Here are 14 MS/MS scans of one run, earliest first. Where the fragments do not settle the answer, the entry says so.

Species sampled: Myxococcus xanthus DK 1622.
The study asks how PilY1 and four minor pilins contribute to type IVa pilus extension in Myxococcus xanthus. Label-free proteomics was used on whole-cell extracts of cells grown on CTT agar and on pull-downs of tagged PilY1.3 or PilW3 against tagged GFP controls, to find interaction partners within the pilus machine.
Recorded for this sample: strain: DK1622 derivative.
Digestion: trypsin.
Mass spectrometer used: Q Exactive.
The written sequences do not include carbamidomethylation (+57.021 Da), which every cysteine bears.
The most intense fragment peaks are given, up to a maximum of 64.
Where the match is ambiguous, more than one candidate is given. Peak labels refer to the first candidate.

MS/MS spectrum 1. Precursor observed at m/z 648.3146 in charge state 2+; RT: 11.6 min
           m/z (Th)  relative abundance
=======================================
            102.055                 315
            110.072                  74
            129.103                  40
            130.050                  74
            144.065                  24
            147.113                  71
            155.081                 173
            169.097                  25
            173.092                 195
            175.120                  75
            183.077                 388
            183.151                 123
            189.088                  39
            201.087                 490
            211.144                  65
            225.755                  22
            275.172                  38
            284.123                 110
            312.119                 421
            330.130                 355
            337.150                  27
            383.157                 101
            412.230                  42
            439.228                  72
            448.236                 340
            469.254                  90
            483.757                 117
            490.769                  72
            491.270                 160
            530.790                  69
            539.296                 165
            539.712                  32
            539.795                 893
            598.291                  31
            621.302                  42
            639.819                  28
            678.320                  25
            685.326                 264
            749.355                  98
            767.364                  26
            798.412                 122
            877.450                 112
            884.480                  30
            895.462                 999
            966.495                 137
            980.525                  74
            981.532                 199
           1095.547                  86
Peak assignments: y1 (147.113) | y3 (275.172) | y4 (412.230) | y5 (469.254) | y6 (598.291) | y7 (685.326) | y8 (798.412) | y9 (895.462) | y9^2 (448.236) | y10 (966.495) | y10^2 (483.757) | y11 (1095.547) | b2 (201.087) | b3 (330.130) | y1-H2O (129.103) | y9-H2O (877.450) | y9-H2O^2 (439.228) | b2-H2O (183.077) | b3-H2O (312.119) | b4-H2O (383.157) | a1 (102.055) | a2 (173.092) | int(AP) (169.097) | int(PL-CO) (183.151) | int(PL) (211.144) | int(PLSEGH) (621.302) | Imm-H (110.072)
Top candidate: EAEAPLSEGHGAK
How sure: almost certain, 99%
Mods: none

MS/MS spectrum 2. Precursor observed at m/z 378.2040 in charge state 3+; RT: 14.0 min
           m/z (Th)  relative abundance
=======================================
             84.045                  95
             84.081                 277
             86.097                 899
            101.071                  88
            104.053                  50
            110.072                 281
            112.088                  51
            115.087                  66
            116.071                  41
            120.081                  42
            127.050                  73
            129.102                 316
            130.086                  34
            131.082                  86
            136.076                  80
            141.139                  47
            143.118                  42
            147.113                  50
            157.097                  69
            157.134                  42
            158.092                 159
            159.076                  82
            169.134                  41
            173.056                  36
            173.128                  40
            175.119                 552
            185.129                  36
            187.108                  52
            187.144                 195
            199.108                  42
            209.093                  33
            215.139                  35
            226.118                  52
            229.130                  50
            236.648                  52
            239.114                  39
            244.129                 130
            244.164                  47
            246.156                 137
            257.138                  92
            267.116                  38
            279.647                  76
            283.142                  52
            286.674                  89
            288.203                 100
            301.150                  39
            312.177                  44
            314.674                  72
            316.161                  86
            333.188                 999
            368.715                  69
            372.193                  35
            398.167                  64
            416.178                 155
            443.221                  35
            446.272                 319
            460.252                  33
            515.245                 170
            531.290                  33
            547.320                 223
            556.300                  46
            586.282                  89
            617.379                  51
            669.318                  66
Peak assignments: y1 (175.119) | y2 (246.156) | y3 (333.188) | y4 (446.272) | y5 (547.320) | b2 (173.056) | b3 (301.150) | b4 (416.178) | b5 (515.245) | b6 (586.282) | y1-NH3 (158.092) | y2-NH3 (229.130) | y3-NH3 (316.161) | b3-H2O (283.142) | b4-H2O (398.167) | b7-H2O (669.318) | int(SA-CO) (131.082) | int(SA) (159.076) | int(TI-CO) (187.144) | int(TI) (215.139) | int(DK) (244.129) | Imm-K-NH3 (84.081) | Imm-L/I (86.097) | Imm-R-NH3 (112.088)
Top candidate: GDKDVATISAR
How sure: almost certain, 99%
Mods: none

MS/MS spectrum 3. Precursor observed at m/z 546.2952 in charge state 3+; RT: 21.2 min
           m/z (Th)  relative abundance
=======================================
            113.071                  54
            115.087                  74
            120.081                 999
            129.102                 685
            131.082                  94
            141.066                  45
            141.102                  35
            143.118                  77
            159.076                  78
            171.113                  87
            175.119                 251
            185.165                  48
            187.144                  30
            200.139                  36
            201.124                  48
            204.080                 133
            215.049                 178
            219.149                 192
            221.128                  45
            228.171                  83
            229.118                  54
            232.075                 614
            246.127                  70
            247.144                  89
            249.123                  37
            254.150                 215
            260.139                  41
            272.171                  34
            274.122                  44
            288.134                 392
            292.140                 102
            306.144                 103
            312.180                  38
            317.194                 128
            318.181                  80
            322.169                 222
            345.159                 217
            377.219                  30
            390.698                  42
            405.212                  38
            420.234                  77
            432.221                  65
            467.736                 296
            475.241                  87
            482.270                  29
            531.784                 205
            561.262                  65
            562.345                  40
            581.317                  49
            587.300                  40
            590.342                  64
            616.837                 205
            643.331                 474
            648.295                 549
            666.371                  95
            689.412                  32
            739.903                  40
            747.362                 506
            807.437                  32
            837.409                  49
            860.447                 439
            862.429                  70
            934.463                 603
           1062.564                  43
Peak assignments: y1 (175.119) | y2 (312.180) | y3 (475.241) | y5 (643.331) | y5^2 (322.169) | y6^2 (390.698) | y7 (837.409) | y8 (934.463) | y8^2 (467.736) | y9 (1062.564) | y9^2 (531.784) | y10^2 (581.317) | y11^2 (616.837) | y12^2 (666.371) | y13^2 (739.903) | b2 (159.076) | b3 (306.144) | b4 (405.212) | b2-H2O (141.066) | b3-H2O (288.134) | a2 (131.082) | a4 (377.219) | int(VA-CO) (143.118) | int(VA) (171.113) | int(FV-CO) (219.149) | int(TF-CO) (221.128) | int(VK) (228.171) | int(FV) (247.144) | int(TF) (249.123) | int(PGH) (292.140) | int(FVA) (318.181) | int(KPGH) (420.234) | Imm-F (120.081)
Top candidate: GTFVAVKPGHPAYHR
How sure: almost certain, 99%
Mods: none

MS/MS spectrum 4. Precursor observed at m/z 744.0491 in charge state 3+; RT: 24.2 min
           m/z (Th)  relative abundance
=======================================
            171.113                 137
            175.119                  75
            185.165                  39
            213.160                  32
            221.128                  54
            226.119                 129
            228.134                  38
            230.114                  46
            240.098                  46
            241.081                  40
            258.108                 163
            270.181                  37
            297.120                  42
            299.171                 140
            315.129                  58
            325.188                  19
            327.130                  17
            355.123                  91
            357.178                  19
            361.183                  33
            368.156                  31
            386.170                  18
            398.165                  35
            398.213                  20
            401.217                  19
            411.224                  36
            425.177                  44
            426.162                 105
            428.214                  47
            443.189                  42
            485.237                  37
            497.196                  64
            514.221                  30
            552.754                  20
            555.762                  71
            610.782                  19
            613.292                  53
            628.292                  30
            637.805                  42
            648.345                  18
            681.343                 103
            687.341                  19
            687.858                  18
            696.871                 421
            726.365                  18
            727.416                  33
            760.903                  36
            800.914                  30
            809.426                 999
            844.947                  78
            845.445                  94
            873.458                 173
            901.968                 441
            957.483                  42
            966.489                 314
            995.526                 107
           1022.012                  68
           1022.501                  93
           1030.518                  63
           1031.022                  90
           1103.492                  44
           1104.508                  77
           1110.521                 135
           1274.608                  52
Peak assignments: y1 (175.119) | y9^2 (401.217) | y11 (995.526) | y14^2 (648.345) | y15^2 (696.871) | y16^2 (760.903) | y17^2 (809.426) | y18^2 (844.947) | y19^2 (873.458) | y20^2 (901.968) | y21^2 (966.489) | y22^2 (1030.518) | b2 (171.113) | b3 (299.171) | b4 (428.214) | b5 (485.237) | b7 (613.292) | y4-H2O (398.213) | y17-NH3^2 (800.914) | y21-H2O^2 (957.483) | y22-NH3^2 (1022.012) | int(PQ) (226.119) | int(VQ) (228.134) | int(GAT) (230.114) | int(QE-H2O) (240.098) | int(QE) (258.108) | int(QEG-H2O) (297.120) | int(QEG) (315.129) | int(VQE) (357.178) | y18^2 iso1 (845.445) | y22^2 iso1 (1031.022)
Top candidate: AVQEGGAPQPSGRPPVGGATGPSR
How sure: almost certain, 99%
Mods: none

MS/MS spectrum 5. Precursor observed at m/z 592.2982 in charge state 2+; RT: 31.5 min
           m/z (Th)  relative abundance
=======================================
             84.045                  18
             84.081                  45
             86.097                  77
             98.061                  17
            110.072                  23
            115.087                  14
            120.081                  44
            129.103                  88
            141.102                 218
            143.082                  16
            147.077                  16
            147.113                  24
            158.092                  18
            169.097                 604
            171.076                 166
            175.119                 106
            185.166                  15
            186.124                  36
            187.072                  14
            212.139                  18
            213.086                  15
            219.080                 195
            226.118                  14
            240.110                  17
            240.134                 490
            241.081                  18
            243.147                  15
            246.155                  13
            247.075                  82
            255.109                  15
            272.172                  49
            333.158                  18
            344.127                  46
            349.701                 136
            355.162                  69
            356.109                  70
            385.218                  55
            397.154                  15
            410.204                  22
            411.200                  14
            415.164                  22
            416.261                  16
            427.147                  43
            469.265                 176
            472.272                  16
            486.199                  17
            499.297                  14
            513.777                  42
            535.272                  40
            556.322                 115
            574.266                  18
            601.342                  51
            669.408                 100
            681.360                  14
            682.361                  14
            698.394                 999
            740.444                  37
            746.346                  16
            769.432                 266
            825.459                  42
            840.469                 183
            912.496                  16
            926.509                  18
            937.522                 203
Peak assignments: y1 (175.119) | y3 (416.261) | y5 (601.342) | y6 (698.394) | y6^2 (349.701) | y7 (769.432) | y7^2 (385.218) | y8 (840.469) | y9 (937.522) | y9^2 (469.265) | b2 (247.075) | b3 (344.127) | b4 (415.164) | b5 (486.199) | y1-NH3 (158.092) | b4-H2O (397.154) | a2 (219.080) | int(AA-CO) (115.087) | int(PA-CO) (141.102) | int(AA) (143.082) | int(PA) (169.097) | int(APG) (226.118) | int(PAA) (240.134) | int(PGQQ) (411.200) | Imm-Q-NH3 (84.045) | Imm-L/I (86.097)
Top candidate: DMPAAPGQQLR
How sure: almost certain, 99%
Mods: none

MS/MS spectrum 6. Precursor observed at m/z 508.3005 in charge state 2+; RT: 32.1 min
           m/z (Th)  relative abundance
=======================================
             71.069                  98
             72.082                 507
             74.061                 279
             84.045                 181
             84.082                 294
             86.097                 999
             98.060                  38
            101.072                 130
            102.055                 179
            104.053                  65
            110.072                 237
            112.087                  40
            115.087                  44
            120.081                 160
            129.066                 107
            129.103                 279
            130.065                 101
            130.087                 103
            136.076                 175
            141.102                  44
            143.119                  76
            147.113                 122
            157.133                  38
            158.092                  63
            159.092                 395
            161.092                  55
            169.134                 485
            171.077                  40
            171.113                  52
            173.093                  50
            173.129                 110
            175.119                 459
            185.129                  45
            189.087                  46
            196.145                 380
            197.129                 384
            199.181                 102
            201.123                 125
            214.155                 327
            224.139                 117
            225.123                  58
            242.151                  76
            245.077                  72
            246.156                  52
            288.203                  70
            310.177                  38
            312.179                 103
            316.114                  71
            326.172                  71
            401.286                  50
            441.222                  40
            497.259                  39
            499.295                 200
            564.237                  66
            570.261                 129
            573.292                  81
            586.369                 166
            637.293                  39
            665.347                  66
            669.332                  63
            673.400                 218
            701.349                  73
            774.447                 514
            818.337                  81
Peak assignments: y1 (175.119) | y2 (288.203) | y3 (401.286) | y5 (586.369) | y6 (673.400) | y7 (774.447) | b2 (242.151) | y1-NH3 (158.092) | b2-H2O (224.139) | b2-NH3 (225.123) | b3-NH3 (326.172) | a1 (101.072) | a2 (214.155) | parent-H2O^2 (499.295) | Imm-T (74.061) | Imm-Q-NH3 (84.045) | Imm-L/I (86.097) | Imm-R-NH3 (112.087)
Top candidate: QITSGQLIR
How sure: about even, 50%
Alternatives: QLTSGQLIR, about even, 50%
These differ only by I and L, which have the same mass.

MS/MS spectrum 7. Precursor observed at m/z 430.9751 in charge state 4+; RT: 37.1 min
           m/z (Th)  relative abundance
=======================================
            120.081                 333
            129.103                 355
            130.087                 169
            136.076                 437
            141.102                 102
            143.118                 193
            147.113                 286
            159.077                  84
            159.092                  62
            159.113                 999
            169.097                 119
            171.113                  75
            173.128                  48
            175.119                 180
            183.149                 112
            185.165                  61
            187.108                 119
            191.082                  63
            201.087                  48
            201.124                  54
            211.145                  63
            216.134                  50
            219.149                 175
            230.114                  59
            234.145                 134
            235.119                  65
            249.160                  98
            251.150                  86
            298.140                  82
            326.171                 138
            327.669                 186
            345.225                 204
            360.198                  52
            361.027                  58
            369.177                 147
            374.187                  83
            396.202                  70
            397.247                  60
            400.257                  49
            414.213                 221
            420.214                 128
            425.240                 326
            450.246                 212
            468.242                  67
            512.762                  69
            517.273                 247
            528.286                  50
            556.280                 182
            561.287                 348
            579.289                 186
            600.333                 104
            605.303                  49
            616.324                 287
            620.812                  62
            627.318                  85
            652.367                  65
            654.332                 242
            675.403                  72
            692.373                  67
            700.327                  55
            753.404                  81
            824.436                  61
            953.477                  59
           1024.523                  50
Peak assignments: y1 (175.119) | y3 (345.225) | y5 (517.273) | y6 (654.332) | y6^2 (327.669) | y7 (753.404) | y8 (824.436) | y9 (953.477) | y10 (1024.523) | y10^2 (512.762) | y11^2 (561.287) | y12^3 (420.214) | b2 (187.108) | y9-H2O^2 (468.242) | y12-H2O^2 (620.812) | b2-H2O (169.097) | a2 (159.113) | int(AV-CO) (143.118) | int(AV) (171.113) | int(AE) (201.087) | int(HP) (235.119) | int(LH) (251.150) | int(PAE) (298.140) | int(PAEA) (369.177) | int(YLH) (414.213) | int(PAEAVH) (605.303) | Imm-Y (136.076)
Top candidate: SVYLHPAEAVHGDLGR
How sure: almost certain, 99%
Mods: none

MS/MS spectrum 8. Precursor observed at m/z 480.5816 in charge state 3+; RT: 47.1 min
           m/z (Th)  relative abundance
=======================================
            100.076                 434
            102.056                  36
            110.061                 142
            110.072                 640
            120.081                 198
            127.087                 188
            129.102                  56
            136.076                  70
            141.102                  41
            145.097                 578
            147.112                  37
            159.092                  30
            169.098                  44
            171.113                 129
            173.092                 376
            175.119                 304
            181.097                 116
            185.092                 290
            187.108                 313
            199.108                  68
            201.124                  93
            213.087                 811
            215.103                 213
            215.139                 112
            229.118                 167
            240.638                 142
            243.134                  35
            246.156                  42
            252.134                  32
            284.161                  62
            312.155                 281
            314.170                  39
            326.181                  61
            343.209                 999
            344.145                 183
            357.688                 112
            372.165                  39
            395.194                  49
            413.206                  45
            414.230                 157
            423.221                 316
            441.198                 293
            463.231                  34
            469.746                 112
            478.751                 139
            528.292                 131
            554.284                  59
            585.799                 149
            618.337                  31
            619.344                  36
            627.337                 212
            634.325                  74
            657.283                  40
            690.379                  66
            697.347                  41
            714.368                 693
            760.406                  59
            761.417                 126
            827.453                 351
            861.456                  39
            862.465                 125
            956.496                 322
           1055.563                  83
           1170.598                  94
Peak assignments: y1 (175.119) | y2 (246.156) | y3 (343.209) | y4^2 (240.638) | y5 (627.337) | y5^2 (314.170) | y6 (714.368) | y6^2 (357.688) | y7 (827.453) | y7^2 (414.230) | y8 (956.496) | y8^2 (478.751) | y9 (1055.563) | y10 (1170.598) | y10^2 (585.799) | y11^2 (634.325) | y11^3 (423.221) | b2 (173.092) | y3-NH3 (326.181) | y6-NH3 (697.347) | y8-H2O^2 (469.746) | b3-H2O (252.134) | a2 (145.097) | int(PA-CO) (141.102) | int(PA) (169.098) | int(TP-CO) (171.113) | int(TP-H2O) (181.097) | int(PD-CO) (185.092) | int(DV-CO) (187.108) | int(TP) (199.108) | int(IS) (201.124) | int(PD) (213.087) | int(DV) (215.103) | int(EI-CO) (215.139) | int(VE) (229.118) | int(EI) (243.134) | int(PDV) (312.155) | int(DVE) (344.145) | int(SFH) (372.165) | int(TPDV) (413.206) | int(PDVE) (441.198) | int(PDVEI) (554.284) | Imm-E (102.056) | Imm-H (110.072) | Imm-F (120.081)
Top candidate: ATPDVEISFHPAR
How sure: almost certain, 99%
Mods: none

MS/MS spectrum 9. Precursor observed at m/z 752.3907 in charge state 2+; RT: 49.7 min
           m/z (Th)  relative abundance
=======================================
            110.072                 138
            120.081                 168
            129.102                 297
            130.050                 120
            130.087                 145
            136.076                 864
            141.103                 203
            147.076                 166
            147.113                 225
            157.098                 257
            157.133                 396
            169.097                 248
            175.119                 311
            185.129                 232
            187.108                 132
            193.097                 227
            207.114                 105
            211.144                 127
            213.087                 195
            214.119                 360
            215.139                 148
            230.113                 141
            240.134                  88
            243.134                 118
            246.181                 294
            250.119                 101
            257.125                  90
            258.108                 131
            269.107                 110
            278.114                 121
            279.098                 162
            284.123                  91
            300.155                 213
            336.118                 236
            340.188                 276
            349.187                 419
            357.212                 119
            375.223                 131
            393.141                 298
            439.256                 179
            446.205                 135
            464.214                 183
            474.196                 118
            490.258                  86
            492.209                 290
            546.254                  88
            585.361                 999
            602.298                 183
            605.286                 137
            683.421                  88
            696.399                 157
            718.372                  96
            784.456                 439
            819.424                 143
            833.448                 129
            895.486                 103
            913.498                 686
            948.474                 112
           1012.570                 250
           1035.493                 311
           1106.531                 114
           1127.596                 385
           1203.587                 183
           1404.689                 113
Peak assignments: y1 (147.113) | y2 (246.181) | y3 (375.223) | y5 (585.361) | y7 (784.456) | y8 (913.498) | y9 (1012.570) | y10 (1127.596) | y13 (1404.689) | b2 (157.098) | b3 (214.119) | b5 (492.209) | y1-NH3 (130.087) | y3-H2O (357.212) | y6-NH3 (696.399) | y8-H2O (895.486) | b5-H2O (474.196) | a2 (129.102) | a5 (464.214) | int(PL) (211.144) | int(LE-CO) (215.139) | int(LE) (243.134) | int(GGY) (278.114) | int(YD) (279.098) | int(VEA) (300.155) | int(GYD) (336.118) | int(PLE) (340.188) | int(GGYD) (393.141) | int(PLEV) (439.256) | Imm-Y (136.076)
Top candidate: VGGYDVEAQPLEVK
How sure: almost certain, 99%
Mods: none

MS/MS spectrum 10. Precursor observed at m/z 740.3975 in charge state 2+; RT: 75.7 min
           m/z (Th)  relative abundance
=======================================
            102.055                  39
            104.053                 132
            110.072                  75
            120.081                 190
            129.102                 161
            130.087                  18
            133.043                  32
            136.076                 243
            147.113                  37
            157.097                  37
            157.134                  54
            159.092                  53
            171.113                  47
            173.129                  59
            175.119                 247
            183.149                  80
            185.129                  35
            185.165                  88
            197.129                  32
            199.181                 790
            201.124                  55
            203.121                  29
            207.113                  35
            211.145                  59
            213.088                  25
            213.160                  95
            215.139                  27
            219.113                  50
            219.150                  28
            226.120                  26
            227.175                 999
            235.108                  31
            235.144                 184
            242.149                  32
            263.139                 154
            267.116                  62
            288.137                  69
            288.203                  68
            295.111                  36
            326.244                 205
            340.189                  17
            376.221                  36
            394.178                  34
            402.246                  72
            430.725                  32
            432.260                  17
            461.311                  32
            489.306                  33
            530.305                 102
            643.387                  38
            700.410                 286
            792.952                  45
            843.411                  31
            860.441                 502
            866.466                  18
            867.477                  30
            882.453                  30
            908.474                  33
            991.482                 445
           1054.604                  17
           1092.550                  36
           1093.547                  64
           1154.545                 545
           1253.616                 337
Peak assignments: y1 (175.119) | y2 (288.203) | y3 (402.246) | y4 (530.305) | y5 (643.387) | y6 (700.410) | y7 (860.441) | y7^2 (430.725) | y8 (991.482) | y9 (1154.545) | y10 (1253.616) | b2 (227.175) | b3 (326.244) | b4 (489.306) | y7-NH3 (843.411) | a2 (199.181) | a4 (461.311) | int(GL) (171.113) | int(IV-CO) (185.165) | int(IV) (213.160) | int(VY-CO) (235.144) | int(LQ) (242.149) | int(VY) (263.139) | int(YM-CO) (267.116) | int(YM) (295.111) | int(IVY) (376.221) | int(VYM) (394.178) | Imm-M (104.053) | Imm-C(cam) (133.043) | Imm-Y (136.076)
Top candidate: LIVYMCGLQNIR
How sure: almost certain, 99%
Mods: only the fixed ones

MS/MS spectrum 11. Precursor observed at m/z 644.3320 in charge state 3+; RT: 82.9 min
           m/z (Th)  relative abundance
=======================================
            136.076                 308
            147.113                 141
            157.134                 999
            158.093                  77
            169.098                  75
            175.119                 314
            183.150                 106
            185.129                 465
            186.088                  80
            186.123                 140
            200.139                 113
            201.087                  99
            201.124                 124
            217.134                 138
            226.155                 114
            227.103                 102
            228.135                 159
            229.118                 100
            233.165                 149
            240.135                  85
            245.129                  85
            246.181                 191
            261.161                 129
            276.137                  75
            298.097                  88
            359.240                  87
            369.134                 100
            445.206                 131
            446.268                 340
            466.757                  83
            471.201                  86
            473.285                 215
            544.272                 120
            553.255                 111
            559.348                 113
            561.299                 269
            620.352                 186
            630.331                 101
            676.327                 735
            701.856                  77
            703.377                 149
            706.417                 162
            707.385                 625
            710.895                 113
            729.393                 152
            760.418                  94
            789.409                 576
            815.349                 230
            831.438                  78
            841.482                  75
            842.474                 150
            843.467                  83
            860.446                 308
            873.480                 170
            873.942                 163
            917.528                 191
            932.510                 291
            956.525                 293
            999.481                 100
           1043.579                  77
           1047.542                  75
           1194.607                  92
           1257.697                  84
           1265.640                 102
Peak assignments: y1 (147.113) | y2 (246.181) | y4 (446.268) | y5 (559.348) | y6 (706.417) | y8 (932.510) | y8^2 (466.757) | y9 (1047.542) | y10 (1194.607) | y11 (1265.640) | y12^2 (701.856) | y15^2 (873.942) | b2 (185.129) | b9 (999.481) | a2 (157.134) | int(ACH) (369.134) | int(HAFD) (471.201)
Top candidate: AILACHAFDPEFLAEVK
How sure: almost certain, 99%
Mods: only the fixed ones

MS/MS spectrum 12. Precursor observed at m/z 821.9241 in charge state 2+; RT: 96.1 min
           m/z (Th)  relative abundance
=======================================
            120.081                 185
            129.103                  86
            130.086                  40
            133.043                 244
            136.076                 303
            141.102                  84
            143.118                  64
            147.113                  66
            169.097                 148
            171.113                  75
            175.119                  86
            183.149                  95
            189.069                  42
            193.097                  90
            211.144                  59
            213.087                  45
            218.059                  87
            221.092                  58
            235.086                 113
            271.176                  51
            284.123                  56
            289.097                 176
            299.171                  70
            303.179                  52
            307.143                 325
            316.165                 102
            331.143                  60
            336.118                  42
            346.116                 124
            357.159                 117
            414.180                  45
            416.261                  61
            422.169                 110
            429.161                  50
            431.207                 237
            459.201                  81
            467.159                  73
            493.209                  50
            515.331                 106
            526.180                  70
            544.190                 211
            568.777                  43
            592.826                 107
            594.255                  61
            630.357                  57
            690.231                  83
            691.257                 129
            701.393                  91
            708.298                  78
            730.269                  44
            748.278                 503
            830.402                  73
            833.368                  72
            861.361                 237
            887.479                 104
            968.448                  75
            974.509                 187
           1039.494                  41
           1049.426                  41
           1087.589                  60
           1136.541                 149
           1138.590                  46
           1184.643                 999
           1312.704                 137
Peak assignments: y1 (175.119) | y3 (303.179) | y4 (416.261) | y5 (515.331) | y6 (630.357) | y7 (701.393) | y8 (887.479) | y9 (974.509) | y10 (1087.589) | y11 (1184.643) | y11^2 (592.826) | y13 (1312.704) | b2 (171.113) | b3 (331.143) | b5 (459.201) | a2 (143.118) | a5 (431.207) | int(CGA) (289.097) | Imm-C(cam) (133.043)
Top candidate: GLCGAPLSWADVLGAR
How sure: almost certain, 99%
Mods: only the fixed ones

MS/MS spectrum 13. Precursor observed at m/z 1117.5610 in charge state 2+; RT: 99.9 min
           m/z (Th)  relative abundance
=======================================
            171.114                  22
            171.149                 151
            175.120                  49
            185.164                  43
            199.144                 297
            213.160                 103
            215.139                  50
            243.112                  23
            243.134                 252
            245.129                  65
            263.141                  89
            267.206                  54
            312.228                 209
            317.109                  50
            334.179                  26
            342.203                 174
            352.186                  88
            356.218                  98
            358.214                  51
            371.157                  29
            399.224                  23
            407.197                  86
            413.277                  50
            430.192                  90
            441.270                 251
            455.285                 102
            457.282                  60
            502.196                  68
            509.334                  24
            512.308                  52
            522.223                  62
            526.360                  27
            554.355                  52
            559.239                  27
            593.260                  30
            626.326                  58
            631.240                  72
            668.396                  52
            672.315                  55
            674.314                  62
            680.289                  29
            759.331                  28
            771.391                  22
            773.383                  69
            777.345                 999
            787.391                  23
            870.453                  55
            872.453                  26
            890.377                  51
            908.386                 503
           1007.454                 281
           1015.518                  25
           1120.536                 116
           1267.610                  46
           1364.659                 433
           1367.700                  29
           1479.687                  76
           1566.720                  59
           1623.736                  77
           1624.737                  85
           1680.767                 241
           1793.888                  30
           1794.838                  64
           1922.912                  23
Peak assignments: y3 (407.197) | y4 (522.223) | y5 (593.260) | y6 (680.289) | y7 (777.345) | y8 (908.386) | y9 (1007.454) | y10 (1120.536) | y11 (1267.610) | y12 (1364.659) | y13 (1479.687) | y14 (1566.720) | y15 (1623.736) | y16 (1680.767) | b2 (199.144) | b3 (312.228) | b4 (441.270) | b5 (554.355) | b7 (668.396) | b9 (870.453) | y7-H2O (759.331) | y8-H2O (890.377) | y12-NH3^2 (674.314) | a2 (171.149) | a4 (413.277) | a5 (526.360) | int(LG) (171.114) | int(VL-CO) (185.164) | int(VL) (213.160) | int(LE-CO) (215.139) | int(LE) (243.134) | int(PF) (245.129) | int(GGSD) (317.109) | int(VLE) (342.203) | int(LEL) (356.218) | int(PFI) (358.214) | int(PSAD) (371.157) | int(VLEL) (455.285) | int(PFIV) (457.282) | int(PSADM) (502.196) | int(PSADME) (631.240) | y15 iso1 (1624.737)
Top candidate: VVLELGGSDPFIVMPSADMEK
How sure: almost certain, 99%
Mods: none

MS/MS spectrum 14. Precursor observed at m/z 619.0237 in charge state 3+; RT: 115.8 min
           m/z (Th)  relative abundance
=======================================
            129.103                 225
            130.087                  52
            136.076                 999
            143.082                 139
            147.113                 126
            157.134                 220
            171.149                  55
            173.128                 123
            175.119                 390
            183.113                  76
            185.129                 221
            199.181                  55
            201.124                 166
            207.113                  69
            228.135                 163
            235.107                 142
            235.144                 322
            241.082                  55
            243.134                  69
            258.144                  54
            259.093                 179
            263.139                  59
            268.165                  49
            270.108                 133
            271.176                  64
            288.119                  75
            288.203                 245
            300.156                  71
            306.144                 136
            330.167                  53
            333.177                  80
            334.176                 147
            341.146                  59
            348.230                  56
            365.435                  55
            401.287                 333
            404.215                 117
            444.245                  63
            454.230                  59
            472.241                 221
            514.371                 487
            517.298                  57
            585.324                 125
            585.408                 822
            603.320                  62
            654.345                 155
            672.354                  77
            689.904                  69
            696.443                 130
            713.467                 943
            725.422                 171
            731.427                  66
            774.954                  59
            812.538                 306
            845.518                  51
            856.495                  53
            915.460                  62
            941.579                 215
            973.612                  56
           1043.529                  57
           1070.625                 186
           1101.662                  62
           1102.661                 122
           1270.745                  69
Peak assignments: y1 (175.119) | y2 (288.203) | y3 (401.287) | y4 (514.371) | y5 (585.408) | y6 (713.467) | y7 (812.538) | y8 (941.579) | y9 (1070.625) | y11 (1270.745) | b2 (185.129) | b3 (300.156) | b5 (472.241) | b6 (585.324) | b7 (672.354) | b10 (1043.529) | y2-NH3 (271.176) | y6-NH3 (696.443) | b5-H2O (454.230) | b7-H2O (654.345) | a2 (157.134) | a5 (444.245) | int(LS-CO) (173.128) | int(LS-H2O) (183.113) | int(LS) (201.124) | int(VQ) (228.135) | int(EE-H2O) (241.082) | int(LE) (243.134) | int(EE) (259.093) | int(ADT-H2O) (270.108) | int(ADT) (288.119) | int(SLE) (330.167)
Top candidate: LADTALSLEEVQALILR
How sure: more likely than not, 70%
Alternatives: LADTALSLEEVQAIILR, less likely, 30%
These differ only by I and L, which have the same mass.